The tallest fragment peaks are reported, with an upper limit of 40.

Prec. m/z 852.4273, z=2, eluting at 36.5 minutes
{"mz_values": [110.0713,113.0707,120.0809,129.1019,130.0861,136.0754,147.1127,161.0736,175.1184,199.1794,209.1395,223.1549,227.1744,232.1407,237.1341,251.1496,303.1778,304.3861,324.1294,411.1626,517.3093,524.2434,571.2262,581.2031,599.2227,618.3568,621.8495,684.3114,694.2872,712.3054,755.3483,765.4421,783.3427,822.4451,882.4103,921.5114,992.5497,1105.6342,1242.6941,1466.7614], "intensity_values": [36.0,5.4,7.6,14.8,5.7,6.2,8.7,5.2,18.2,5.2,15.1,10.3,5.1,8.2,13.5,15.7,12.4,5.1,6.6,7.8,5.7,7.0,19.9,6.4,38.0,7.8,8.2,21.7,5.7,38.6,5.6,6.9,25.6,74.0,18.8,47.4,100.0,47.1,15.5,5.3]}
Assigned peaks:
- y1, 175.1184
- y2, 232.1407
- y3, 303.1778
- y5, 517.3093
- y6, 618.3568
- y8, 822.4451
- y9, 921.5114
- y10, 992.5497
- y11, 1105.6342
- y12, 1242.6941
- y12²⁺, 621.8495
- b6, 599.2227
- b7, 712.3054
- b8, 783.3427
- b9, 882.4103
- a2, 161.0736
- a6, 571.2262
- a7, 684.3114
- a8, 755.3483
- int. HL-CO, 223.1549
- int. HL, 251.1496
- int. GEH, 324.1294
- int. SGEH, 411.1626
- imm. H, 110.0713
- imm. F, 120.0809
ID: GMSGEHLAVGFTTIAGR
How sure: 99%
Modified residues: none
Formula: C73H118N22O23S
Calculated monoisotopic mass: 1702.8461 Da
Mass error: -3.5 ppm
Share of listed intensity explained: 84%
Protein match: K Homology domain-containing protein (PCOR1329_LOCUS5810, A0ABN9PTC2)
Observed mass: 1702.840 Da
Order not shown by the fragments: G1-E5, G10-F11, T13-I14

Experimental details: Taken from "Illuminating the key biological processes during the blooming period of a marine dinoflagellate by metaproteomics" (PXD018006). Species of origin: Prorocentrum donghaiense. Recorded for this sample: material: cells (field phytoplankton); setting: coastal sea, dinoflagellate bloom area; extract: tryptic peptides, high-pH reversed-phase fraction. Cleavage enzyme: trypsin. Spectra were recorded on Q Exactive HF using HCD fragmentation.